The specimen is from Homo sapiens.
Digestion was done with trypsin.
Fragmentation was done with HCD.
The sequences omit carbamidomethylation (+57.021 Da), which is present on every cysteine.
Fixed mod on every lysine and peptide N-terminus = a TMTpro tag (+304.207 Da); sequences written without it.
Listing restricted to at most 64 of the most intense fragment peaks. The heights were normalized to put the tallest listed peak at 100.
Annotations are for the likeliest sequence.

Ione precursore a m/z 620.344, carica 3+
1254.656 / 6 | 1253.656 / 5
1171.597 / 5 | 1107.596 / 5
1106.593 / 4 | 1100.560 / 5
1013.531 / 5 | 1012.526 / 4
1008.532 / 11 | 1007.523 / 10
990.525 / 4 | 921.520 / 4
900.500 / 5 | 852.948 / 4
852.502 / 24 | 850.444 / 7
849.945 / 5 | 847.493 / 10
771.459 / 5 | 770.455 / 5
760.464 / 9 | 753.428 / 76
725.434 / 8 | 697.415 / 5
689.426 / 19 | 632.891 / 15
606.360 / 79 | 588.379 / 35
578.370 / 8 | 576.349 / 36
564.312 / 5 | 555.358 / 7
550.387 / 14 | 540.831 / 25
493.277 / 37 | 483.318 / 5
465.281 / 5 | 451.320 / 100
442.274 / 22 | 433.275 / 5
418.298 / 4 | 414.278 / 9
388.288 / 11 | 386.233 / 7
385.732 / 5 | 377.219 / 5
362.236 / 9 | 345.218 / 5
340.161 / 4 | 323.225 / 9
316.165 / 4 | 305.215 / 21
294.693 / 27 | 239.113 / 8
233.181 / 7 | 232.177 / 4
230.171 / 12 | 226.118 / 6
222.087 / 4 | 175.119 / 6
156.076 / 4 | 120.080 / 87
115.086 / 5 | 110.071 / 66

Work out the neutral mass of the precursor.
The m/z less the proton mass (1.00728), all multiplied by 3, is 1858.010 Da.

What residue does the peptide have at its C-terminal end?
It is lysine (K).

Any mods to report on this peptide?
The answer is no.

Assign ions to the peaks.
[(451.320, "y1"), (588.379, "y2"), (294.693, "y2^2+"), (689.426, "y3"), (345.218, "y3^2+"), (760.464, "y4"), (847.493, "y5"), (1007.523, "y6"), (1106.593, "y7"), (1253.656, "y8"), (362.236, "b1"), (493.277, "b2"), (606.360, "b3"), (753.428, "b4"), (852.502, "b5"), (1012.526, "b6"), (465.281, "a2"), (578.370, "a3"), (725.434, "a4"), (239.113, "int. TH"), (110.071, "immonium H"), (120.080, "immonium F"), (305.215, "intact tag"), (1008.532, "y6 iso1"), (1013.531, "b6 iso1"), (1107.596, "y7 iso1"), (1254.656, "y8 iso1")]

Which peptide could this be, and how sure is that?
GMIFVCSATHK [firm]

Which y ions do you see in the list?
y1, y2, y3, y4, y5, y6, y7 and y8.

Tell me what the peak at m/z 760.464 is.
m/z 760.464 is due to y4, that is, the last 4 residues (ATHK), charge 1+.

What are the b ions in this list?
b1, b2, b3, b4, b5 and b6.

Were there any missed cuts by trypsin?
Zero missed sites.